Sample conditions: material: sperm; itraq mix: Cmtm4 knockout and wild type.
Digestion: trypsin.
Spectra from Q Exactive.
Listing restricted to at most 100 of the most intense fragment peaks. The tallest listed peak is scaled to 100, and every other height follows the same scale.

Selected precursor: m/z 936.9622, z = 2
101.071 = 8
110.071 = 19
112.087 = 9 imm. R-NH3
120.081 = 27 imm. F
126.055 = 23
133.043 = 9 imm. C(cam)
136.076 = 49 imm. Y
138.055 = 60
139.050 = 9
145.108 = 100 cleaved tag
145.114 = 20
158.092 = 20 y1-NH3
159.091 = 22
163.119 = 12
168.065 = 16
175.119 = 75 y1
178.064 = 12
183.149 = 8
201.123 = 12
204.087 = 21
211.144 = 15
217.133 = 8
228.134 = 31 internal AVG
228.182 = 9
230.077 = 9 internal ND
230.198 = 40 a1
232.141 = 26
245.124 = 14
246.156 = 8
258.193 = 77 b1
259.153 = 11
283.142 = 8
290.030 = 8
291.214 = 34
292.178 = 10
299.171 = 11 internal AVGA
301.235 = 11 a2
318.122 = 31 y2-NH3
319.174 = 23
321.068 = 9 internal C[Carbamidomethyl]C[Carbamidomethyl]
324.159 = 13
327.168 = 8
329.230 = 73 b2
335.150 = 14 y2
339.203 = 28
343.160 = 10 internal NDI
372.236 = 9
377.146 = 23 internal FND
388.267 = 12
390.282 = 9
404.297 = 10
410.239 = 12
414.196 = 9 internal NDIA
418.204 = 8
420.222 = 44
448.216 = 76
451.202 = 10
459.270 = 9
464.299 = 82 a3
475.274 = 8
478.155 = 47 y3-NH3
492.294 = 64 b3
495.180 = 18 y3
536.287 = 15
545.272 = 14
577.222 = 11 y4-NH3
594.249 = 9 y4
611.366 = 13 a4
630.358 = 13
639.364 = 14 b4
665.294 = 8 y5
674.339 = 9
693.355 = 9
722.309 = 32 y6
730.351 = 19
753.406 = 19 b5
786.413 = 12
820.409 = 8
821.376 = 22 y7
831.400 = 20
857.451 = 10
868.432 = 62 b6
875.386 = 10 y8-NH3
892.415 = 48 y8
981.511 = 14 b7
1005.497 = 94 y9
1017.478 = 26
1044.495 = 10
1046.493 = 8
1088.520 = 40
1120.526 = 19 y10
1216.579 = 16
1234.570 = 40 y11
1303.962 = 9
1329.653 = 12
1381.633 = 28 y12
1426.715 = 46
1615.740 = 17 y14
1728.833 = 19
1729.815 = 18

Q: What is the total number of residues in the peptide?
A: Number of residues: 15.

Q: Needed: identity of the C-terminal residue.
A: R = arginine.

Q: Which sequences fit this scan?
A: [iTRAQ4plex]-LAYFNDIAVGAVC[Carbamidomethyl]C[Carbamidomethyl]R
Match confidence: 99%

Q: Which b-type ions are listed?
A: b1, b2, b3, b4, b5, b6 and b7.

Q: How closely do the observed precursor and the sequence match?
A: The calculated m/z is 936.9645, so the error is -2.4 ppm.

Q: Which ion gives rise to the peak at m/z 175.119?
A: That's y1 at m/z 175.119, in other words the last residue (R), charge 1+.

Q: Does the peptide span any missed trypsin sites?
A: Missed cleavages: none.